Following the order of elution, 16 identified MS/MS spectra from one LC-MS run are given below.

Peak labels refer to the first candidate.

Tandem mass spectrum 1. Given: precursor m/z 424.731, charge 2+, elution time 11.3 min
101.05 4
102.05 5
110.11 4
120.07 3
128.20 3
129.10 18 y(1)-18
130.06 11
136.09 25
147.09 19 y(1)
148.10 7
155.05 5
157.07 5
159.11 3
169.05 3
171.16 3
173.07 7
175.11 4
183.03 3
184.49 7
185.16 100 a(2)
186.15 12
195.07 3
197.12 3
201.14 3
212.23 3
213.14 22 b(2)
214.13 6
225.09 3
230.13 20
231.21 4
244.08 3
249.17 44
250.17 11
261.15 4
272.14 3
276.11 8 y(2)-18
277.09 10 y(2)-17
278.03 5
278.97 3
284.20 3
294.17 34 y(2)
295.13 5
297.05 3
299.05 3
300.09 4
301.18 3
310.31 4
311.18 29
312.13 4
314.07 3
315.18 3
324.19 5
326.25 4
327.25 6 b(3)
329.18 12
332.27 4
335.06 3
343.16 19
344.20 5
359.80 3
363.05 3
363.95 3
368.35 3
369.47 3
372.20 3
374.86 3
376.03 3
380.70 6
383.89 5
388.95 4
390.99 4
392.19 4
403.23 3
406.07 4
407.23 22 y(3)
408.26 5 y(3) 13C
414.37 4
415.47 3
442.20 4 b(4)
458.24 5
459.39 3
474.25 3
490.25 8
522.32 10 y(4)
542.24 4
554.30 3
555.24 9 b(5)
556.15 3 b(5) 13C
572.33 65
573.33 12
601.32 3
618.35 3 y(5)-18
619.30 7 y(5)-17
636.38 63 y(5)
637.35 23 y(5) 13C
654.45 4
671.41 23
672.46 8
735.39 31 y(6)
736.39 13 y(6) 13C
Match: IVNDIM(ox)K (0.99)
Mods: oxidation on M6
Monoisotopic mass: 847.4473 Da
Bond coverage: 6 of 6
Precursor neutral mass: 847.447 Da

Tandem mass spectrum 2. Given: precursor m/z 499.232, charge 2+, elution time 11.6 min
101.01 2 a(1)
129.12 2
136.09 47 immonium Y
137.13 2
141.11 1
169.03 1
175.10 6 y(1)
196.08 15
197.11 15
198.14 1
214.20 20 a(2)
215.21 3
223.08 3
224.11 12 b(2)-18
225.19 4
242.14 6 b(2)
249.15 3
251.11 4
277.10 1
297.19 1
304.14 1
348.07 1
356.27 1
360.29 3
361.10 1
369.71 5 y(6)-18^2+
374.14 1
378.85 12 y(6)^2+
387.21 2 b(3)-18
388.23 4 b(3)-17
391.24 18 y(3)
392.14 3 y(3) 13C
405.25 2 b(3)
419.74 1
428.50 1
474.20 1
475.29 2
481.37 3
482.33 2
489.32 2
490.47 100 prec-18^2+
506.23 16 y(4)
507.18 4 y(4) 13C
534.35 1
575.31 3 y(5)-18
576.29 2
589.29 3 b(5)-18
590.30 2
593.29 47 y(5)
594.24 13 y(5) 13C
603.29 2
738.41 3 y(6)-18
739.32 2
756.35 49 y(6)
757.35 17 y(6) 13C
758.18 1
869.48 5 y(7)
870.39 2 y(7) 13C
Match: QLYSDSER (0.99)
Mods: none
Monoisotopic mass: 996.4512 Da
Bond coverage: 6 of 7
Precursor neutral mass: 996.449 Da

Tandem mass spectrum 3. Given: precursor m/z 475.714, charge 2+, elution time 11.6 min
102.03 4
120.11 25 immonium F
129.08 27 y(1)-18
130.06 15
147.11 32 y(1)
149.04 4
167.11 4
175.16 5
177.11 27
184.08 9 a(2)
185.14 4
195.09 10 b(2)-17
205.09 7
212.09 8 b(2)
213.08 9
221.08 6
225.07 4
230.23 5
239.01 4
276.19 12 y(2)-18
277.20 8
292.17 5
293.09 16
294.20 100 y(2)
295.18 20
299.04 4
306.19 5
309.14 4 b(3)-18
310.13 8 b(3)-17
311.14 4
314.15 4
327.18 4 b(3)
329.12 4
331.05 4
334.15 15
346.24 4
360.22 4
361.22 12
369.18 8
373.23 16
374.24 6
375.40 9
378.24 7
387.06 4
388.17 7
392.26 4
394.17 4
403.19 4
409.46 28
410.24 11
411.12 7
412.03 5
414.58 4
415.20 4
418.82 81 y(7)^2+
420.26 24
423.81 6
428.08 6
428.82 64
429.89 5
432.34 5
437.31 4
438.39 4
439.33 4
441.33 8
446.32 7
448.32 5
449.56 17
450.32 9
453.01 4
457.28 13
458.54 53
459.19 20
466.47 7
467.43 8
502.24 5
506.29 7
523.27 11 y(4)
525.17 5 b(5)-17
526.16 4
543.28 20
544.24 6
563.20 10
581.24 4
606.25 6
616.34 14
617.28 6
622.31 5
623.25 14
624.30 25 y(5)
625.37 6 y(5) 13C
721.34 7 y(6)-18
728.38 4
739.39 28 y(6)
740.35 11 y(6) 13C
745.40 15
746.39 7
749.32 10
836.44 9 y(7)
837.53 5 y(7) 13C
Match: NPDTNDFK (0.99)
Mods: none
Monoisotopic mass: 949.4141 Da
Bond coverage: 6 of 7
Precursor neutral mass: 949.413 Da

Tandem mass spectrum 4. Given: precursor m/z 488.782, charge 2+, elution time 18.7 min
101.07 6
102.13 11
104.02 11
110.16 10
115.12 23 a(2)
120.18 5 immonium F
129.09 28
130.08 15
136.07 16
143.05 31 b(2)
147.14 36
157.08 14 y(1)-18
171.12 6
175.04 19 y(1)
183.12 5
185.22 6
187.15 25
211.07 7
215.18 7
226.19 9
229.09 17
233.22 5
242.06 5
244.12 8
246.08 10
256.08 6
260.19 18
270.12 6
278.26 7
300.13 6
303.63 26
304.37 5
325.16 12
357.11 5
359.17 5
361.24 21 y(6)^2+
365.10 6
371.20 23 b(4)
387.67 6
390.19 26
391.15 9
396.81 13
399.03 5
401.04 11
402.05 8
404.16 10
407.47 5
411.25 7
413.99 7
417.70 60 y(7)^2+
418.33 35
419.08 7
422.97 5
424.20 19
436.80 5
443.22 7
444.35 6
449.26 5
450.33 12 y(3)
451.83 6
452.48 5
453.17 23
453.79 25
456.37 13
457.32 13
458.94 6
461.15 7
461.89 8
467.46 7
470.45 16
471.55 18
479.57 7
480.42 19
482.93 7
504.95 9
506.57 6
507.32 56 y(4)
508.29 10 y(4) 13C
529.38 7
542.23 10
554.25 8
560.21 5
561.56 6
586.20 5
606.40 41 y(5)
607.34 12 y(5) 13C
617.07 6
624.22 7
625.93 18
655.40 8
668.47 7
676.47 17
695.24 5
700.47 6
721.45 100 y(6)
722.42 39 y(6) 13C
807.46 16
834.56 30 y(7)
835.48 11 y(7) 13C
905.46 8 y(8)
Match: AAIDVGFKR (0.99)
Mods: none
Monoisotopic mass: 975.5502 Da
Bond coverage: 7 of 8
Precursor neutral mass: 975.549 Da

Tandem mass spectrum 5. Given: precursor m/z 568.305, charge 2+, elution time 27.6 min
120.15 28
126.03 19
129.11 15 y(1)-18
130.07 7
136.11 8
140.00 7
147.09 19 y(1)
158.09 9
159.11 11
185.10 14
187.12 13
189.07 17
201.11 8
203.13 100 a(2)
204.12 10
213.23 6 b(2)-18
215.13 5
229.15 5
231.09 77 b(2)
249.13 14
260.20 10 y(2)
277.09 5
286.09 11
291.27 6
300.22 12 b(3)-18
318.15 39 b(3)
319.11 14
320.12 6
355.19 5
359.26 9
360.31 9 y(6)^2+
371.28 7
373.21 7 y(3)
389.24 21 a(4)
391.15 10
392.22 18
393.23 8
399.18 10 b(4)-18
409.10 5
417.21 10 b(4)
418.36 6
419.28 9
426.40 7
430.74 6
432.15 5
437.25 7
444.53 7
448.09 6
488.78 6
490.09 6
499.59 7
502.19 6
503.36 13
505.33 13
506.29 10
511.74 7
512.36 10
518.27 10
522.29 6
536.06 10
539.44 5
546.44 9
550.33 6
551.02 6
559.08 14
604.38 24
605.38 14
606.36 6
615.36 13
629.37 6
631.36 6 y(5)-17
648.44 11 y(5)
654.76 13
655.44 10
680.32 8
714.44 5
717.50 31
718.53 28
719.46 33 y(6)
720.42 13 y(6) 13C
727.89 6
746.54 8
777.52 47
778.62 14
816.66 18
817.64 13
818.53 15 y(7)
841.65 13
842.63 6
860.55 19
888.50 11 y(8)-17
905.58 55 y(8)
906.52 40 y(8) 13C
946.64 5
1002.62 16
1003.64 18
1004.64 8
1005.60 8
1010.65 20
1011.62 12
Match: TESVAM(ox)QLLK (0.99)
Mods: oxidation on M6
Monoisotopic mass: 1134.5955 Da
Bond coverage: 7 of 9
Precursor neutral mass: 1134.595 Da

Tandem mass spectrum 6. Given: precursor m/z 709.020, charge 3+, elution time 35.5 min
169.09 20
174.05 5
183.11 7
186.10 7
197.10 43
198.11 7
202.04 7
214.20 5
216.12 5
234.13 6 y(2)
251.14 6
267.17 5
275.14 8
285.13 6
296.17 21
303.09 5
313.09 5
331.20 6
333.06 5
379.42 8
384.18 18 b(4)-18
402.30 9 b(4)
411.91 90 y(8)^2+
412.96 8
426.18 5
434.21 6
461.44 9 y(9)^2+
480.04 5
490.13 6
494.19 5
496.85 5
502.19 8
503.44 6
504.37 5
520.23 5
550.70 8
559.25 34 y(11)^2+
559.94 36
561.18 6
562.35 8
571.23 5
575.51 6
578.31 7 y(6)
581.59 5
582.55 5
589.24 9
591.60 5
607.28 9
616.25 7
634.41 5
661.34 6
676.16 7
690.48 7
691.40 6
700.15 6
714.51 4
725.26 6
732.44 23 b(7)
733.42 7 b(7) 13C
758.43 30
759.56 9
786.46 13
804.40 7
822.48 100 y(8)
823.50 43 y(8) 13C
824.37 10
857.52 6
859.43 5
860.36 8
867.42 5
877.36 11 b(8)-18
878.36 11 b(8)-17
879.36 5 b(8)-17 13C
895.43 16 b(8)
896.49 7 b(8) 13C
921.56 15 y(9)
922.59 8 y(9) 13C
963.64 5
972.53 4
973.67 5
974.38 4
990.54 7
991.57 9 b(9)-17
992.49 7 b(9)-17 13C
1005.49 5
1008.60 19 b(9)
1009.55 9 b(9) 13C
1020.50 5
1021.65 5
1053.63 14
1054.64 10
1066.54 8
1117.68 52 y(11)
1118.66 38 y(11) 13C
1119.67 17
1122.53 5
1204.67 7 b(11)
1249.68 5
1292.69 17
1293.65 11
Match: NSTVSQDYIPVVPM(ox)GTSVSK (0.99)
Mods: oxidation on M14
Monoisotopic mass: 2124.0409 Da
Bond coverage: 8 of 19
Precursor neutral mass: 2124.038 Da

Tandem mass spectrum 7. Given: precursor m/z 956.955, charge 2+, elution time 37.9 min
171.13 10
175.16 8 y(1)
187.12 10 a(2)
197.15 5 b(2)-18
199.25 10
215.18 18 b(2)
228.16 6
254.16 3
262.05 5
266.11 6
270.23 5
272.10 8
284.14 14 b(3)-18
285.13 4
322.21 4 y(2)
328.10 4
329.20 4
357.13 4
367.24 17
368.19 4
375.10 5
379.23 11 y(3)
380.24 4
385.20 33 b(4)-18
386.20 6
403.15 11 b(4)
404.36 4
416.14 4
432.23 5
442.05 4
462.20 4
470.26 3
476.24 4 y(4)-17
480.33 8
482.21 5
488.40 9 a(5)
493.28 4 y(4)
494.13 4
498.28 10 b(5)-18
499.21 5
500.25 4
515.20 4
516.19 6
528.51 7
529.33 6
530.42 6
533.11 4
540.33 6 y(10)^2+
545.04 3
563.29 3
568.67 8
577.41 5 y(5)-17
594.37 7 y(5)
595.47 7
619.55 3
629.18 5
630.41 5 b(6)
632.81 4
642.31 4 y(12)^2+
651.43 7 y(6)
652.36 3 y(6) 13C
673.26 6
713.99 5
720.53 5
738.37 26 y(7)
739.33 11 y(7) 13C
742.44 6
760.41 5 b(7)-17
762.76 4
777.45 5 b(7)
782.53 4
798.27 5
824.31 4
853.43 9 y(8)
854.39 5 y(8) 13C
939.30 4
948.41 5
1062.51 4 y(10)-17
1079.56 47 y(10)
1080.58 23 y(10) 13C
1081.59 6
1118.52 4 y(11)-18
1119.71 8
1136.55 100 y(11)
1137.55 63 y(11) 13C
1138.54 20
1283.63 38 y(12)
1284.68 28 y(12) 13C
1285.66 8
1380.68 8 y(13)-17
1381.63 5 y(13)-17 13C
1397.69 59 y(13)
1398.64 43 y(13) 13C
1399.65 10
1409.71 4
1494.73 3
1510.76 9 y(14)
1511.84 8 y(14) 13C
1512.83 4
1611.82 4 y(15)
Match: LTSTINFGPEDSGTNGFR (0.99)
Mods: none
Monoisotopic mass: 1911.8963 Da
Bond coverage: 15 of 17
Precursor neutral mass: 1911.895 Da

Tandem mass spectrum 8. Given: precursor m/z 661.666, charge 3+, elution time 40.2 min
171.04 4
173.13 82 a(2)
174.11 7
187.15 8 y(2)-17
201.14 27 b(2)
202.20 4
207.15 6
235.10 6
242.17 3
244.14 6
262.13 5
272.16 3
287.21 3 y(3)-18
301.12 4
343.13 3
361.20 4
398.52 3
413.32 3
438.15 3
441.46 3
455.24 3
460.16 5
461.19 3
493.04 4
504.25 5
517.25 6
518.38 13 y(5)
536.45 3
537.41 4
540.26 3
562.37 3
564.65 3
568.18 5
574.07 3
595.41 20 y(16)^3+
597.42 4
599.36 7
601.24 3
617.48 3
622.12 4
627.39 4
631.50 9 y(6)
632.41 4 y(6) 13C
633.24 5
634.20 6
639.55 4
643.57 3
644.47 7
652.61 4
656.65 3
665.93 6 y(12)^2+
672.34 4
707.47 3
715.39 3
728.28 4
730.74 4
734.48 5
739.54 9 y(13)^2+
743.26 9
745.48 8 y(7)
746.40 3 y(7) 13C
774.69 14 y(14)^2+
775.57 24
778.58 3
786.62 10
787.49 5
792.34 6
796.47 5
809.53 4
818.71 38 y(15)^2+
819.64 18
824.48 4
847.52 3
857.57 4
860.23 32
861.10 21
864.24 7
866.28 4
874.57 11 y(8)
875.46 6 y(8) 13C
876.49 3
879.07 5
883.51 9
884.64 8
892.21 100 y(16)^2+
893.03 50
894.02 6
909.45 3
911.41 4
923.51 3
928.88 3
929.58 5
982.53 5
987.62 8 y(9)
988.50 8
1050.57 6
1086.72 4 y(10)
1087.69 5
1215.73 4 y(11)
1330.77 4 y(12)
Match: TVFSAM(ox)DEVIENIGRTGK (0.99)
Mods: oxidation on M6
Monoisotopic mass: 1981.9779 Da
Bond coverage: 12 of 17
Precursor neutral mass: 1981.976 Da

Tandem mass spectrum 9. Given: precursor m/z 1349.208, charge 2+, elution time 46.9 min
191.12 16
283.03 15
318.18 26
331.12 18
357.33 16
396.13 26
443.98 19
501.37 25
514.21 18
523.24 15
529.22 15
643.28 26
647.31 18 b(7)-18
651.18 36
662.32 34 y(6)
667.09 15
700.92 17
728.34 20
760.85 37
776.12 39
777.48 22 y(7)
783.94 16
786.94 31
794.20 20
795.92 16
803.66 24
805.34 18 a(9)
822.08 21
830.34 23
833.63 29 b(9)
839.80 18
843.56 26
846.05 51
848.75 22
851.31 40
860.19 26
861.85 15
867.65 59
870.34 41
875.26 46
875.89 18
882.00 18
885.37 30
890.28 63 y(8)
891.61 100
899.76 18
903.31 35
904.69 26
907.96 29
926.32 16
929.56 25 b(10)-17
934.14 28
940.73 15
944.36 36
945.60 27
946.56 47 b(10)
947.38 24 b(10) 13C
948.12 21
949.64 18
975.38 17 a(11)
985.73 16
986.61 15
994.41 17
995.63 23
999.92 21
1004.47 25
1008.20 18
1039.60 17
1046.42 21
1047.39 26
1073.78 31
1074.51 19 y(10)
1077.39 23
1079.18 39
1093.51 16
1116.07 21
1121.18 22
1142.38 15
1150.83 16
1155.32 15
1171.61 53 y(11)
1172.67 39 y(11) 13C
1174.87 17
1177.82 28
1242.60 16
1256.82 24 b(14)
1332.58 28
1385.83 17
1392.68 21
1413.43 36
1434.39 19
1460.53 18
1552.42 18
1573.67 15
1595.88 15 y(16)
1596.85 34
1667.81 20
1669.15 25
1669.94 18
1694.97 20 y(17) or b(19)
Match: AAYSSGKPAIGVGPGNVPAIIDESADIK (0.90)
Mods: none
Monoisotopic mass: 2696.4021 Da
Bond coverage: 9 of 27
Precursor neutral mass: 2696.401 Da

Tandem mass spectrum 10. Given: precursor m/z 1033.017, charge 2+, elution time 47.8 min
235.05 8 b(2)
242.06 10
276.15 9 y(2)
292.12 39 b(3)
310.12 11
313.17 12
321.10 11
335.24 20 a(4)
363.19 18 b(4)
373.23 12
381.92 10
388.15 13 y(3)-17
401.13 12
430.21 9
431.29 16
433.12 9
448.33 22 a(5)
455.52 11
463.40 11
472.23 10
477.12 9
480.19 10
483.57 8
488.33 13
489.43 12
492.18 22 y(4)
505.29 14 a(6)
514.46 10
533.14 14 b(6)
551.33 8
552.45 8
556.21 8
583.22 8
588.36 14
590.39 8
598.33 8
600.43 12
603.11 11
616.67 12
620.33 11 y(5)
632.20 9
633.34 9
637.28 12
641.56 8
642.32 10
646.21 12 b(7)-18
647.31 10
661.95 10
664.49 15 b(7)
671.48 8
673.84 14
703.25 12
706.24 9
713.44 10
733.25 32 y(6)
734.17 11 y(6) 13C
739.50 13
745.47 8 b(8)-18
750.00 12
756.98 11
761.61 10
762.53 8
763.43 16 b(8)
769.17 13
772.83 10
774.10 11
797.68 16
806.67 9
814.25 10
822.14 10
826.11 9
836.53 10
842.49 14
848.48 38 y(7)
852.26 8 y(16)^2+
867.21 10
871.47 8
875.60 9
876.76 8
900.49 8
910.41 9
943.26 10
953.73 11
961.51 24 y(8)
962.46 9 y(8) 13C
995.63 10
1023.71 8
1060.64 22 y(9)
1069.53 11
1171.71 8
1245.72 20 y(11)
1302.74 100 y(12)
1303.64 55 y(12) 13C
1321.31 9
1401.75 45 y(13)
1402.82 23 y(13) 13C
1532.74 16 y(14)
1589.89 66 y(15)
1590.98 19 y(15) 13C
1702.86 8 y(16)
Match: YAGALGMVGGQVIDLQSEEK (0.99)
Mods: none
Monoisotopic mass: 2064.0198 Da
Bond coverage: 15 of 19
Precursor neutral mass: 2064.019 Da

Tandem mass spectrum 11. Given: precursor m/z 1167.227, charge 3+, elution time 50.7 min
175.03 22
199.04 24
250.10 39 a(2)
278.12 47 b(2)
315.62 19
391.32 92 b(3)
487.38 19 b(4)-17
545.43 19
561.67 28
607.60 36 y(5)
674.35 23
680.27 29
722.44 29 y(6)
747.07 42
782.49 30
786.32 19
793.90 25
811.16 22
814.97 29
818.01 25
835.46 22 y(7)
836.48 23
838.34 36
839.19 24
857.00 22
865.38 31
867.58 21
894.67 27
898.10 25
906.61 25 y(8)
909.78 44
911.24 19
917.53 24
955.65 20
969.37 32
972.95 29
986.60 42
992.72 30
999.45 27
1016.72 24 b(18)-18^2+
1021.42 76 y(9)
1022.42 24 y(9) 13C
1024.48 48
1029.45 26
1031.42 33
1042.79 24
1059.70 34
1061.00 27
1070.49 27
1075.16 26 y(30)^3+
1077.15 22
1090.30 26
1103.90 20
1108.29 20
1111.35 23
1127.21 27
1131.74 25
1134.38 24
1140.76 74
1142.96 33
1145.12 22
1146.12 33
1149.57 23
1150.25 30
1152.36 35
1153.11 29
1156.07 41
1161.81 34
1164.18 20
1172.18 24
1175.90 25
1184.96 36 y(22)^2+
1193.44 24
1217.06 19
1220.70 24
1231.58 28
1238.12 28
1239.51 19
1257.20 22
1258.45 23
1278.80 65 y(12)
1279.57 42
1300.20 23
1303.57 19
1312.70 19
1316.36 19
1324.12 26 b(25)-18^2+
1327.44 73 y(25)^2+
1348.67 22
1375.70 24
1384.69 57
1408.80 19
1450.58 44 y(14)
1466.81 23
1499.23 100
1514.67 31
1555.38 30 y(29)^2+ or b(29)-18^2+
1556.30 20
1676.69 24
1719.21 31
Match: NYILTQNGNIDKNNADM(ox)NGDGSIDAIDFSLLK (0.90)
Mods: oxidation on M17
Monoisotopic mass: 3498.6573 Da
Bond coverage: 11 of 31
Precursor neutral mass: 3498.659 Da

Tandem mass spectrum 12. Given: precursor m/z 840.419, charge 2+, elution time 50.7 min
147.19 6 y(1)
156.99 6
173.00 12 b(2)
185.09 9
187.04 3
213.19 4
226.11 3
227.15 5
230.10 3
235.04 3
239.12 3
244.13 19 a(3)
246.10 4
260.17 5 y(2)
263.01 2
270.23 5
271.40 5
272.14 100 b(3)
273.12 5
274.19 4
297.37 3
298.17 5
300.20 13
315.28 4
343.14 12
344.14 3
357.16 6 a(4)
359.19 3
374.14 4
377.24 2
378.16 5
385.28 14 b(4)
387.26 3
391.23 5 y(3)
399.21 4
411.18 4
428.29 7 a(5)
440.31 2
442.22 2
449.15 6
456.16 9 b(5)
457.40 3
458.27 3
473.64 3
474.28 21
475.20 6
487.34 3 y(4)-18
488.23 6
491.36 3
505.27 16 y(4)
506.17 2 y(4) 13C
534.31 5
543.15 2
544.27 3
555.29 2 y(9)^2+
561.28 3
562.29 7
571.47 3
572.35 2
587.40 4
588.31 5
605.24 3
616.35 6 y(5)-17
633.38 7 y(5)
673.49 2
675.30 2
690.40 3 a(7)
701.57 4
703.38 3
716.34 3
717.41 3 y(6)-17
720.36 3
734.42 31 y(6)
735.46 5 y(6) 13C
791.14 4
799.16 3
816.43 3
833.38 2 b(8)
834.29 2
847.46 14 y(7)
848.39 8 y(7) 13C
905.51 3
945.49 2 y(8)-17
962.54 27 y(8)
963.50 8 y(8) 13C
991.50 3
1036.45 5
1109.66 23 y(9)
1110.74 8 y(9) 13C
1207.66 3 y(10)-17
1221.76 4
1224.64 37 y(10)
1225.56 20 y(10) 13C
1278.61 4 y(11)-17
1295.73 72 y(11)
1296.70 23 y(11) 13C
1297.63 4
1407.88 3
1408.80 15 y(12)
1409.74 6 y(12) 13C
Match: DGVIADFDITQNMIK (0.99)
Mods: none
Monoisotopic mass: 1678.8236 Da
Bond coverage: 13 of 14
Precursor neutral mass: 1678.823 Da

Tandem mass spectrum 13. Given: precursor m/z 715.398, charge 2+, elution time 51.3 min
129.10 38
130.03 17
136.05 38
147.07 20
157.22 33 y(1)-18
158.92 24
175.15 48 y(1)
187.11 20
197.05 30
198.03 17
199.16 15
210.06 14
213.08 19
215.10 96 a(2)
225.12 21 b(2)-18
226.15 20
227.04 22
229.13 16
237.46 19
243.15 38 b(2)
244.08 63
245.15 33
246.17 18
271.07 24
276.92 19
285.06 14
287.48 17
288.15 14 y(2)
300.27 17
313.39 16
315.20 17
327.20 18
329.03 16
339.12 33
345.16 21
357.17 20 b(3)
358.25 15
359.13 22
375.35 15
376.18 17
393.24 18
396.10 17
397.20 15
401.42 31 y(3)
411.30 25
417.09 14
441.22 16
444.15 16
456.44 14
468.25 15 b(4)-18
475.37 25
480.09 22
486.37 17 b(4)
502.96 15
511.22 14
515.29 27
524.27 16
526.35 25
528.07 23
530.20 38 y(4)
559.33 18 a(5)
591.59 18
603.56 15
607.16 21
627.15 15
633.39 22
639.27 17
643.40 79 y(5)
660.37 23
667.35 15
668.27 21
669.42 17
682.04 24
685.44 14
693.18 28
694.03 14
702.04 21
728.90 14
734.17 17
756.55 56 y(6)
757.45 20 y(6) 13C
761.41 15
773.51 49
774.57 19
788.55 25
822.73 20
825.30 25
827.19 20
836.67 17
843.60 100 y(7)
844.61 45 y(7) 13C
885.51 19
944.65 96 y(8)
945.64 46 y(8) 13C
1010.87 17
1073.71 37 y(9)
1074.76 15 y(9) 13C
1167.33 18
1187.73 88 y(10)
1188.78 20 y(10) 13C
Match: EINETSLLELIR (0.99)
Mods: none
Monoisotopic mass: 1428.7824 Da
Bond coverage: 10 of 11
Precursor neutral mass: 1428.781 Da

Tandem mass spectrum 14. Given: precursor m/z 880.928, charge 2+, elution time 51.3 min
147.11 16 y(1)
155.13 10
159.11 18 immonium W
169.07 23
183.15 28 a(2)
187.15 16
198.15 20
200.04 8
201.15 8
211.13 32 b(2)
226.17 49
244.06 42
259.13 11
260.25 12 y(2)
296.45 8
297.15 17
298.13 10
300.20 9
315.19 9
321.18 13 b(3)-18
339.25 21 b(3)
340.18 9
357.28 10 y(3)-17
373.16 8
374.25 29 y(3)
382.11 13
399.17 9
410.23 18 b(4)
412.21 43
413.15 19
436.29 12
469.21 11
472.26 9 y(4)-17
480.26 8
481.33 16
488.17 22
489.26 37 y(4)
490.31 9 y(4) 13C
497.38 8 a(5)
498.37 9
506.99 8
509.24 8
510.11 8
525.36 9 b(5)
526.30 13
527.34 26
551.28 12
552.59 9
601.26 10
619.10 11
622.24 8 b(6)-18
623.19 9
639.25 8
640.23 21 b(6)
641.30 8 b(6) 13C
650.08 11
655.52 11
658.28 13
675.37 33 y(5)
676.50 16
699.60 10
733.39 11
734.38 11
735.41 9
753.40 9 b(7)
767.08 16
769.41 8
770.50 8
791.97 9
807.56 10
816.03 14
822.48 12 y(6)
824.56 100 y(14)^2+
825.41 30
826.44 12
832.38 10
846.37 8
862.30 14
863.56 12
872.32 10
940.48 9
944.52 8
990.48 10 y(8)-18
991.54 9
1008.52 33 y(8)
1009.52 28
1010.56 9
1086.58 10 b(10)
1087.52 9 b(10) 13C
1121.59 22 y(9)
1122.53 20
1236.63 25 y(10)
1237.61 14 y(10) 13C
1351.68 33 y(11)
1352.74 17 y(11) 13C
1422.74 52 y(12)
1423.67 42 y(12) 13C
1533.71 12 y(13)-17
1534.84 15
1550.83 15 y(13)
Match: LPQADDIEGFWDNLK (0.99)
Mods: none
Monoisotopic mass: 1759.8417 Da
Bond coverage: 13 of 14
Precursor neutral mass: 1759.841 Da

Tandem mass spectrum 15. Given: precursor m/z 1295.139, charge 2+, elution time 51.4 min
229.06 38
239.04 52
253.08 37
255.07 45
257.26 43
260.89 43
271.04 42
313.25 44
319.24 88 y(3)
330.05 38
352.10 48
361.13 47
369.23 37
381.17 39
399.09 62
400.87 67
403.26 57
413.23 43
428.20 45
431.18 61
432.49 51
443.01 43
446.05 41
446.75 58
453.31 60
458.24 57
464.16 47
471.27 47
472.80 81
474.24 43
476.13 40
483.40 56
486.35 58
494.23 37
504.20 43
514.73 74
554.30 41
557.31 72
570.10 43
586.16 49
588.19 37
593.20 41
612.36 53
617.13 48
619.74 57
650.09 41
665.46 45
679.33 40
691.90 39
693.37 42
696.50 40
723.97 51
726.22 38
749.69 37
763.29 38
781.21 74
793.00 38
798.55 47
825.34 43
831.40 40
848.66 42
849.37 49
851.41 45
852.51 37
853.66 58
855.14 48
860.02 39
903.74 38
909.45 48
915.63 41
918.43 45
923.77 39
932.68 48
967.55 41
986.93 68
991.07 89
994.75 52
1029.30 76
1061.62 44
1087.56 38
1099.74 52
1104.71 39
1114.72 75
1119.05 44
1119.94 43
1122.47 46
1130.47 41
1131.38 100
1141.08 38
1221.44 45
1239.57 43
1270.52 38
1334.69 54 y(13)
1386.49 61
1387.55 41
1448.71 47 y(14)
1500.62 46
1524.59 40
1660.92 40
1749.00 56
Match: AIDDGISAGDILNNGLLDGM(ox)SVIGDK (0.90)
Mods: oxidation on M20
Monoisotopic mass: 2588.2640 Da
Bond coverage: 3 of 25
Precursor neutral mass: 2588.263 Da

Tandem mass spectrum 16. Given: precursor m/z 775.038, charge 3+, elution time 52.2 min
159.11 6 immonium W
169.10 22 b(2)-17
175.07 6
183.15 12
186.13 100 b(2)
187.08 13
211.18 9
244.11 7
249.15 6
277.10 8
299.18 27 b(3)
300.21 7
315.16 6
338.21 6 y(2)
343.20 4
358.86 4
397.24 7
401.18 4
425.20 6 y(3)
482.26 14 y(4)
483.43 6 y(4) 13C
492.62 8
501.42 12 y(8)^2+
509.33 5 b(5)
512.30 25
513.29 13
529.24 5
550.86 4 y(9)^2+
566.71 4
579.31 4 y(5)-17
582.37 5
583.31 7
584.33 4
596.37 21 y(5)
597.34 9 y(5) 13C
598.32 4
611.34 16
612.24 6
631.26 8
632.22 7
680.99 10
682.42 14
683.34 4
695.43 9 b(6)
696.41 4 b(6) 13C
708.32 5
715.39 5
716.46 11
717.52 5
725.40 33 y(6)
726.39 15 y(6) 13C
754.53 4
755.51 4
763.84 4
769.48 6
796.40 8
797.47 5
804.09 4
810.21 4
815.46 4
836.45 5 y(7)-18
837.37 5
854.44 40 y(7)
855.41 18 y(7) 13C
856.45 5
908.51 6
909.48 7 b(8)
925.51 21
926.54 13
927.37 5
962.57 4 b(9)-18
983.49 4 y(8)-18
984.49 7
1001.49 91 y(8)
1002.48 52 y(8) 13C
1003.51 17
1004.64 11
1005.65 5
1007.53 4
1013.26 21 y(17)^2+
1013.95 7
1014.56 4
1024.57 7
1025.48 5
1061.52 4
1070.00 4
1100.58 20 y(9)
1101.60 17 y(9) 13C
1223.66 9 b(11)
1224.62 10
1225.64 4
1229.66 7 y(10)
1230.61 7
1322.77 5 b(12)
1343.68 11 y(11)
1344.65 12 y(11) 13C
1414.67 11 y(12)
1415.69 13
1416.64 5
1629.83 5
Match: GQIPIWDVANEVFEENGSYR (0.99)
Mods: none
Monoisotopic mass: 2322.0917 Da
Bond coverage: 15 of 19
Precursor neutral mass: 2322.092 Da

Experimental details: Digested with trypsin. Fragmentation by HCD; spectra measured on LTQ Orbitrap Elite. Fragments were measured at unit resolution, so match them within 0.5 m/z.